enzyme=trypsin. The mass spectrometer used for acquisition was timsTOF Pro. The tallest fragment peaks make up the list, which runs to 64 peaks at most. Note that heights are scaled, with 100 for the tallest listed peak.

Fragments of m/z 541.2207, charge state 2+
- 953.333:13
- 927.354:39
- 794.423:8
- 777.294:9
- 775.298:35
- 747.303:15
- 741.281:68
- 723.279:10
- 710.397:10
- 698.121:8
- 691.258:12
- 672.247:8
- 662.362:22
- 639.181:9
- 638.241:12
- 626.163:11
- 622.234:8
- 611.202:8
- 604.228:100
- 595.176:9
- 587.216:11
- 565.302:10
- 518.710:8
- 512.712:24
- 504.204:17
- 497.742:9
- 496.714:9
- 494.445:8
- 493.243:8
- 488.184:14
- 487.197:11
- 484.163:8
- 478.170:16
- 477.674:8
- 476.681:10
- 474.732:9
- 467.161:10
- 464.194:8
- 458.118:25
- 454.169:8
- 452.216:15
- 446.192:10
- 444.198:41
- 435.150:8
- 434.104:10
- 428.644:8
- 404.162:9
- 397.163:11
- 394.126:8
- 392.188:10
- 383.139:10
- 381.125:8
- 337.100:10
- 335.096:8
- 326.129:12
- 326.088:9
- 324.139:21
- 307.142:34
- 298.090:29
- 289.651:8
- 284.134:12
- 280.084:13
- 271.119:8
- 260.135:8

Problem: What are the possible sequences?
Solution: GPWHC[+57.0215]HC[+57.0215]K [almost certain]

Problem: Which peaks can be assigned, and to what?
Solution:
604.228,y4+
741.281,y5+
444.198,y3+
927.354,y6+
775.298,b6+
307.142,y2+
512.712,y7++
324.139,int(WH)
504.204,y7-NH3++
747.303,a6+
638.241,b5+
587.216,y4-NH3+
595.176,int(HC[+57.0215]HC[+57.0215])
435.150,int(HC[+57.0215]H)
464.194,y6++